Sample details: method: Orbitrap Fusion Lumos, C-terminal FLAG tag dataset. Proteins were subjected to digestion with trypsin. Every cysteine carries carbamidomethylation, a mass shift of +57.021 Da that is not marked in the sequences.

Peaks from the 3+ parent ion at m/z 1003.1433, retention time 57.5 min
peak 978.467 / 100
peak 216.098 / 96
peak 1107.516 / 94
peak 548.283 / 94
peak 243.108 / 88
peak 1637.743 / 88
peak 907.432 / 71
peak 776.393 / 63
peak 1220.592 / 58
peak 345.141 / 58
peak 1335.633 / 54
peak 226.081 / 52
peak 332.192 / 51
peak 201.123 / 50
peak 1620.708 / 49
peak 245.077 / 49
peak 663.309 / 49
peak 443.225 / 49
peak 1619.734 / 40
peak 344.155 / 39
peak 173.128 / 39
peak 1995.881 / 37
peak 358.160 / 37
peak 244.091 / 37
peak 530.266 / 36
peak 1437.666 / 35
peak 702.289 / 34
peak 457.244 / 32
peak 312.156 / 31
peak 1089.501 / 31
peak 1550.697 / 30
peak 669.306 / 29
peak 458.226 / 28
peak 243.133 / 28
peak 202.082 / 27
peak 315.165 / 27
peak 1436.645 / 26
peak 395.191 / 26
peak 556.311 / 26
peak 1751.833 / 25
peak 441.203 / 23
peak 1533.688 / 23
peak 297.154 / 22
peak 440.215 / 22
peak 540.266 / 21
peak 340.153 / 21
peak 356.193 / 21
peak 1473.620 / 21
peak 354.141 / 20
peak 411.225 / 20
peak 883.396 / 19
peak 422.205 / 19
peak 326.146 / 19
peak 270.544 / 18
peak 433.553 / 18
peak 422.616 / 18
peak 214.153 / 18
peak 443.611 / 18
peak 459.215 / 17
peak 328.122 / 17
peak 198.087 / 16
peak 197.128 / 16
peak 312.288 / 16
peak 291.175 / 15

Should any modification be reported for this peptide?
None to report.

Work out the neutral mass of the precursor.
Neutral mass: 3006.408 Da; formula: (m/z − 1.00728) × 3.

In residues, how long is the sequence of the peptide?
26 amino acid residues.

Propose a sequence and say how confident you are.
VTNQLTNEIDEISNTDIEAMLDHTYK, near certain, 99%

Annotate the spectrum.
y8 = 978.467 | int. TN = 216.098 | y9 = 1107.516 | y4 = 548.283 | int. NQ = 243.108 | y14 = 1637.743 | y7 = 907.432 | y6 = 776.393 | y10 = 1220.592 | int. TNE = 345.141 | y11 = 1335.633 | int. NE-18 = 226.081 | b2 = 201.123 | y14-17 = 1620.708 | int. DE = 245.077 | y5 = 663.309 | b4 = 443.225 | y14-18 = 1619.734 | int. TNQ = 344.155 | a2 = 173.128 | int. EID = 358.160 | int. NE = 244.091 | y4-18 = 530.266 | y9-18 = 1089.501 | y13 = 1550.697 | int. LTNE = 458.226 | int. EI = 243.133 | int. SN = 202.082 | b3 = 315.165 | y12 = 1436.645 | b5 = 556.311 | y13-17 = 1533.688 | b3-18 = 297.154 | int. NQL = 356.193 | int. DHT = 354.141 | y3 = 411.225 | int. TNQ-18 = 326.146 | int. TN-18 = 198.087

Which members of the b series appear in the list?
b2, b3, b4 and b5.